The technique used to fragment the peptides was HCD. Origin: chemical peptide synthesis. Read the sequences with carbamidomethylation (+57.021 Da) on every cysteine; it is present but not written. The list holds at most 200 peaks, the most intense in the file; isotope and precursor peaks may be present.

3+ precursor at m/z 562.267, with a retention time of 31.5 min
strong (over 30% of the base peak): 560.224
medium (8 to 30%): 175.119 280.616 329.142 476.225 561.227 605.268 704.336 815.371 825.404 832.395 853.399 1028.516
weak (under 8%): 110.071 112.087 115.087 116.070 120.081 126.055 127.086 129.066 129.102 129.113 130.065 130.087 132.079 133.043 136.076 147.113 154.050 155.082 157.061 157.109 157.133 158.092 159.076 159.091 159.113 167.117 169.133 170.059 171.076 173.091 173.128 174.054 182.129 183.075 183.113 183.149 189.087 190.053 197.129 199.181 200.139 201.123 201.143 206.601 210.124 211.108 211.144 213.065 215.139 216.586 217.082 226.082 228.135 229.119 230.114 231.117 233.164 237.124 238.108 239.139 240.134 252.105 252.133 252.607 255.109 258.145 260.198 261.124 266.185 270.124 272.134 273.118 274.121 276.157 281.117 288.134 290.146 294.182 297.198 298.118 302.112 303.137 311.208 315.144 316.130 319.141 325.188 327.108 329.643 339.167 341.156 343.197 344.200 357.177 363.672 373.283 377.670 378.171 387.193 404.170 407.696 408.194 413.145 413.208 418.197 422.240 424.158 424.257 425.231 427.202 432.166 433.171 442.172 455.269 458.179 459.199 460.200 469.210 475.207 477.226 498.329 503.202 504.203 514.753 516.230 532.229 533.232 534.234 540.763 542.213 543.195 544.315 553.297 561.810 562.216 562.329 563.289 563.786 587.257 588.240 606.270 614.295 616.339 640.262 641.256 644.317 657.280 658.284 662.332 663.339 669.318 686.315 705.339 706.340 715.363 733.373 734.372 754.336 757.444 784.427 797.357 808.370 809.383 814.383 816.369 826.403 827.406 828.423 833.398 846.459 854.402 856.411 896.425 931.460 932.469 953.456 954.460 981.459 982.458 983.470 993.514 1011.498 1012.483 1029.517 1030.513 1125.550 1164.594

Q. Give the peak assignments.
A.
b5 560.22
b5 M+1 561.23
y5 704.34
y1 175.12
y6 832.40
y4 605.27
a8 825.40
y3 476.23
b6++ 329.14
y6-NH3 815.37
y8 1028.52
b8 853.40
b5++ 280.62
a5 532.23
b4++ 252.11
y6 M+1 833.40
b3 432.17
y5 M+1 705.34
a8 M+1 826.40
y7 931.46
imm(W) 159.09
y6-H2O 814.38
y8 M+1 1029.52
b9 981.46
b7++ 377.67
y4 M+1 606.27
y6-H2O++ 407.70
b6 657.28
b8 M+1 854.40
y2 290.15
y3 M+1 477.23
y4-H2O 587.26
b4 503.20
int(PV-CO) 169.13
y4++ 303.14
a4 475.21
y6-NH3 M+1 816.37
y2-NH3 273.12
y3-NH3 459.20
y8-NH3 1011.50
b6++ M+1 329.64
a9 953.46
int(PVQ) 325.19
int(VE-CO) 201.12
int(VQ-CO) 200.14
b5++ M+1 281.12
imm(C(cam)) 133.04
b9 M+1 982.46
y7 M+1 932.47
int(VQ) 228.14
b4++ M+1 252.61
int(PV) 197.13
a5 M+1 533.23
y1-NH3 158.09
int(EW-H2O) 298.12
y6-H2O++ M+1 408.19
b5-NH3 543.20
y4-NH3 588.24
int(PPVQ) 422.24
b3++ 216.59
int(PPV) 294.18
int(VE) 229.12
b7 754.34
b2 272.13
b2-NH3 255.11
imm(R-NH3) 112.09
b6 M+1 658.28
a9 M+1 954.46
int(VE-H2O) 211.11
int(QVE) 357.18
b7++ M+1 378.17
int(QVE-H2O) 339.17
int(WD) 302.11
b3 M+1 433.17
int(GP) 155.08
a8 M+2 827.41
y5 M+2 706.34
int(EW-CO) 288.13
int(GP-CO) 127.09
int(PVQVE) 553.30
b4 M+1 504.20
y1-H2O 157.11
b10++ 540.76
b8++ 427.20
y3-NH3 M+1 460.20
a1 129.11
y8 M+2 1030.51
b8-H2O++ 418.20
b5-H2O 542.21
int(EW) 316.13
int(VQ-CO) M+1 201.14
b9 M+2 983.47
int(WD-CO) 274.12
int(GPP) 252.13
int(PVQV) 424.26
a3 404.17
int(AG) 129.07

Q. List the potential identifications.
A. RDCAGPPVQVEWDR [very strong]

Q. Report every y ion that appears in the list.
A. y1, y2, y3, y4, y5, y6, y7 and y8.